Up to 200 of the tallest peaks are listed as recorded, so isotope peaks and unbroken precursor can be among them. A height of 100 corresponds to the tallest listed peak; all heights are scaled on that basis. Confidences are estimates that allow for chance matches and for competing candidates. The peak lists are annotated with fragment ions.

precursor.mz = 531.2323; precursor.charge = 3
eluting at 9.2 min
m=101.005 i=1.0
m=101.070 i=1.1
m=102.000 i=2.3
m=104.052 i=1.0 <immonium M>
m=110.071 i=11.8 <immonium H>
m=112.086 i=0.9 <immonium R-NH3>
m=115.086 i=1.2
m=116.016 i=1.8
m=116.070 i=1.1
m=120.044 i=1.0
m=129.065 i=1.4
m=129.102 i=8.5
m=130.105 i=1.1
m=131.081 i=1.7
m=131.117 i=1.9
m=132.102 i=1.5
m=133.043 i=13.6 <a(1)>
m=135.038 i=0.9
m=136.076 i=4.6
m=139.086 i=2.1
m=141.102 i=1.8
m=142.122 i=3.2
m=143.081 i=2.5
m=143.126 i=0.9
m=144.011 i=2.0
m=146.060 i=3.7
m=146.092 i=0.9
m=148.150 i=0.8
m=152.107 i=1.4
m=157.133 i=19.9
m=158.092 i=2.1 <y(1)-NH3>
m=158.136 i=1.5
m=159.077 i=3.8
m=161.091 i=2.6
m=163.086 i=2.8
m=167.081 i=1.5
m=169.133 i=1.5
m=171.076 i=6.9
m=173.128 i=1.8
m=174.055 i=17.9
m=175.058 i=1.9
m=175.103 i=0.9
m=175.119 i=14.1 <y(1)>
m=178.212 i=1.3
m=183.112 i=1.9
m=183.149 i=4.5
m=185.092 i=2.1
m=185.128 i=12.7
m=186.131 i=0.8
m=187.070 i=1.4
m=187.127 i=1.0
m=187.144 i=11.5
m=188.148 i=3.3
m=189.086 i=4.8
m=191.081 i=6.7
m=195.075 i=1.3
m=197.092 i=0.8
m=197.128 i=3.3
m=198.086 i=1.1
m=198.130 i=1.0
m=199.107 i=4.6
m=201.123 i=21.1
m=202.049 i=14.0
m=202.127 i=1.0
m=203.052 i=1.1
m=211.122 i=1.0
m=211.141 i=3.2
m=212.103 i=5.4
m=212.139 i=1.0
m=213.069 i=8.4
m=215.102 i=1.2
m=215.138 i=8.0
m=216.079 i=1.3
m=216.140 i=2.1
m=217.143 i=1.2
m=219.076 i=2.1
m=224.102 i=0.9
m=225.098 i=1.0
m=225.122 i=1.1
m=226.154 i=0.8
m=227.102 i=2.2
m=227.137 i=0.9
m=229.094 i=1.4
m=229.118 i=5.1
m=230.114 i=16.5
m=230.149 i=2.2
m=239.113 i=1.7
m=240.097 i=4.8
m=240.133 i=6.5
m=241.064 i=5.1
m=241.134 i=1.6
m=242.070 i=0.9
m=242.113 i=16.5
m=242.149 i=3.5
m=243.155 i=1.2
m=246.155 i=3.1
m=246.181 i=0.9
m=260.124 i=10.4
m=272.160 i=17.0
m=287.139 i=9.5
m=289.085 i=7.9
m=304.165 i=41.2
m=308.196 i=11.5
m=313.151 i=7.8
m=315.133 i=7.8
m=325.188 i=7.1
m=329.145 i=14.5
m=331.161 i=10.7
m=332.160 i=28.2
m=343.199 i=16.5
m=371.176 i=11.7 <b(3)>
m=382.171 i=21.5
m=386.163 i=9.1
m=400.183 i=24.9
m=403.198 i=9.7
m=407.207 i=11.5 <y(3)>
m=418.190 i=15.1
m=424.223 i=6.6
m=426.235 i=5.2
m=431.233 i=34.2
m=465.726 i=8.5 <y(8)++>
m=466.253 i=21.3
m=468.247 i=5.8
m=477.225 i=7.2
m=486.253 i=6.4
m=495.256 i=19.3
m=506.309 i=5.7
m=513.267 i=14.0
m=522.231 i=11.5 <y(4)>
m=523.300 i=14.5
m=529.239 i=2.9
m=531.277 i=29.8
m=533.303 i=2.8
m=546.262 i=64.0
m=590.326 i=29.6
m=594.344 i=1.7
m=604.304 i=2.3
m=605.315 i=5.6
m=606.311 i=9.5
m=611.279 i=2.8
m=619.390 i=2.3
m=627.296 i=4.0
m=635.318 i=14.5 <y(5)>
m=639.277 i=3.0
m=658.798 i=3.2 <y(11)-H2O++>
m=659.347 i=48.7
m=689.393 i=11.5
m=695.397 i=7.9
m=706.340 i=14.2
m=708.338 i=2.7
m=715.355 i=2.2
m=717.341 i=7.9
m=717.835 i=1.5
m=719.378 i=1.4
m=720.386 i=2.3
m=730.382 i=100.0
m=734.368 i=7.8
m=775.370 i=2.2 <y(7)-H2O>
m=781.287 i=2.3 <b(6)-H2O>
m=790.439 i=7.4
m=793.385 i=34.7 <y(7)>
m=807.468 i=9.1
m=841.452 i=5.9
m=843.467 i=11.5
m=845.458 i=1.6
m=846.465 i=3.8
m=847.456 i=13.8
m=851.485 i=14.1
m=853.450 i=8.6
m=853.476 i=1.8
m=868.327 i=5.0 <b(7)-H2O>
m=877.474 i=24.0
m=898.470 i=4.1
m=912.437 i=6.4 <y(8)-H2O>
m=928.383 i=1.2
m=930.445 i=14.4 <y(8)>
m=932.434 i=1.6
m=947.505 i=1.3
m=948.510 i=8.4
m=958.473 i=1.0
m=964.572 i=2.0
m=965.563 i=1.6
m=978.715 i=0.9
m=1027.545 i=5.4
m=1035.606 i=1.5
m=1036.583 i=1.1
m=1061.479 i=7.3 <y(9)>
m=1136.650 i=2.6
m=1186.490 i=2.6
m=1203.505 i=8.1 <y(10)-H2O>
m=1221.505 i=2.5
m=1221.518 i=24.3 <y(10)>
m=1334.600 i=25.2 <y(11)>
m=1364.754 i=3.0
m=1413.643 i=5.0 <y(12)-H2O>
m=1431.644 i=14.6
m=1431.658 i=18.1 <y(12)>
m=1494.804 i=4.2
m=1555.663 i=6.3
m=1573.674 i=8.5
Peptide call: C[Carbamidomethyl]PLC[Carbamidomethyl]MHSALDMTR, probability 0.99
Mods: carbamidomethylation on C1 and carbamidomethylation on C4
Formula: C63H106N20O20S4
Intensity explained: 17%
Cleavages seen: 10 of 12
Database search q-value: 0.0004
Residues the ladder does not order: S7-A8, M11-T12

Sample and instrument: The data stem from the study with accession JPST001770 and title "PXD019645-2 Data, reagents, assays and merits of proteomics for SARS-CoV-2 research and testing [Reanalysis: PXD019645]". Protein cleavage by trypsin. Acquired on Orbitrap Fusion Lumos.